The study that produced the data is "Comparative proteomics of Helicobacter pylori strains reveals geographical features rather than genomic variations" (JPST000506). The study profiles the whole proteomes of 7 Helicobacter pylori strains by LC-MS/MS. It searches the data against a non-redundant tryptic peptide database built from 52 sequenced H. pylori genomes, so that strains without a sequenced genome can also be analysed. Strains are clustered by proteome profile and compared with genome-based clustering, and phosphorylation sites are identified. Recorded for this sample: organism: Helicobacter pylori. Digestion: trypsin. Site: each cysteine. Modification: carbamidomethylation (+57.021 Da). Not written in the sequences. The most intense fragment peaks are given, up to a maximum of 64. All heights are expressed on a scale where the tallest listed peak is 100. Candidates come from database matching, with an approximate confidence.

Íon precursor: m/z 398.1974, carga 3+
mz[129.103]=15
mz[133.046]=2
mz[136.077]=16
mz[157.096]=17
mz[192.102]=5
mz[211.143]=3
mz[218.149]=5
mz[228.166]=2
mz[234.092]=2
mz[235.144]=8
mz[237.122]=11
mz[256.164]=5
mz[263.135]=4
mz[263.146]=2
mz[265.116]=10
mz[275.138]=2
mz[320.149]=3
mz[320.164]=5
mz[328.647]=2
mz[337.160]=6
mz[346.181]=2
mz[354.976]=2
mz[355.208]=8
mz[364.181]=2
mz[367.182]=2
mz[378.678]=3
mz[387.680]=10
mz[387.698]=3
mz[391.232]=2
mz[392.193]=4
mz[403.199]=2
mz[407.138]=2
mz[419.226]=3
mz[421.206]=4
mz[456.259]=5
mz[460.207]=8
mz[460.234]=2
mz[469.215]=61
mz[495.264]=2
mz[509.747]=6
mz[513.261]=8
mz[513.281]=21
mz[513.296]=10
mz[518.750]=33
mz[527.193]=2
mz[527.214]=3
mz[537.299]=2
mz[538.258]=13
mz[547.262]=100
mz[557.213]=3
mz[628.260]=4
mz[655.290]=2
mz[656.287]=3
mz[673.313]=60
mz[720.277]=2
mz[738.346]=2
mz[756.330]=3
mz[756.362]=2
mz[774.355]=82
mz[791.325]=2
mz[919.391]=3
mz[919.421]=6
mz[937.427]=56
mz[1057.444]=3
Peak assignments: {"129.103": "a2", "136.077": "immonium Y", "157.096": "b2", "218.149": "y2", "256.164": "b3", "320.164": "int. GVY", "328.647": "y6-NH3++", "337.160": "y6++", "355.208": "y3", "378.678": "y7-H2O++", "387.680": "y7++", "391.232": "a4", "392.193": "parent-H2O+++", "419.226": "b4", "456.259": "y4", "460.207": "y8-H2O++", "469.215": "y8++", "495.264": "y5-H2O", "509.747": "y9-H2O++", "513.281": "y5", "518.750": "y9++", "538.258": "y10-H2O++", "547.262": "y10++", "655.290": "y6-H2O", "656.287": "y6-NH3", "673.313": "y6", "774.355": "y7", "919.421": "y8-H2O", "937.427": "y8"}
Putative IDs:
  VGVYTCGTHAK (99%)
Modifications: only the fixed ones | Molecular formula: C51H81N15O16S | Calculated mass: 1191.5706 Da | Bonds covered: 9 of 10 | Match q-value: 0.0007 | Neutral mass: 1191.570 Da | Order taken from the database: A10-K11